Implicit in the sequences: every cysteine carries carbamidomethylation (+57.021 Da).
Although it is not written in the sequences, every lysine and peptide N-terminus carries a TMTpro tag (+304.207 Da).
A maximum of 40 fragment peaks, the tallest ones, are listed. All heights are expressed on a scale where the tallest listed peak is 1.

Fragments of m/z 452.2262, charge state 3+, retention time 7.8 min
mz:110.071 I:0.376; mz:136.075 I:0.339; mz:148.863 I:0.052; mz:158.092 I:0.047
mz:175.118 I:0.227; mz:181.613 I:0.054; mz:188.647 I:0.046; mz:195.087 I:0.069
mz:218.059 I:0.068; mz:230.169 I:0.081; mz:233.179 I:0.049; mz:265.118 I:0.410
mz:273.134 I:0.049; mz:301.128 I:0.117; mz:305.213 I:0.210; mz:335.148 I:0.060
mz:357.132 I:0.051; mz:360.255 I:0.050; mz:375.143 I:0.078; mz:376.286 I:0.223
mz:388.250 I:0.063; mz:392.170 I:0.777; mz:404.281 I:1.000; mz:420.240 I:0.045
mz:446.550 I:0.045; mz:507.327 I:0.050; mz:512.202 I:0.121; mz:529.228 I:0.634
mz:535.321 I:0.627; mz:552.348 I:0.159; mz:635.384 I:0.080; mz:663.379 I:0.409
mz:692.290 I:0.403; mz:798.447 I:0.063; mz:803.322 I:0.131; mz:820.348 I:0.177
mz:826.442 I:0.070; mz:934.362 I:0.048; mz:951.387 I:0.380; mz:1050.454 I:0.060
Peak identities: 110.07 = H immonium, 136.08 = Y immonium, 158.09 = y1-17, 175.12 = y1, 195.09 = internal HG, 218.06 = internal GC, 265.12 = y4(2+), 273.13 = internal YH-28, 301.13 = internal YH, 305.21 = tag ion, 335.15 = y2, 375.14 = y3-17, 376.29 = a1, 392.17 = y3, 404.28 = b1, 446.55 = precursor-17(3+), 507.33 = a2, 512.20 = y4-17, 529.23 = y4, 535.32 = b2, 635.38 = a3, 663.38 = b3, 692.29 = y5, 798.45 = a4, 803.32 = y6-17, 820.35 = y6, 826.44 = b4, 934.36 = y7-17, 951.39 = y7
Call: VMQYHGCR, very strong
Formula: C51[13C]7H92N16[15N]2O15S2 | Calculated mass: 1353.6607 Da | Explained intensity: 91% | Backbone bonds with an ion: 7 of 7 | Protein match: Exosome complex component 10 (EXOSC10, Q01780) | Protein positions: 87-94 | Residues whose order the peaks leave open: none

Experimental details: The sample was taken from Homo sapiens. The sample: material: Merkel cell carcinoma cells. Cleaved with trypsin. Which instrument and fragmentation? Orbitrap Eclipse and HCD.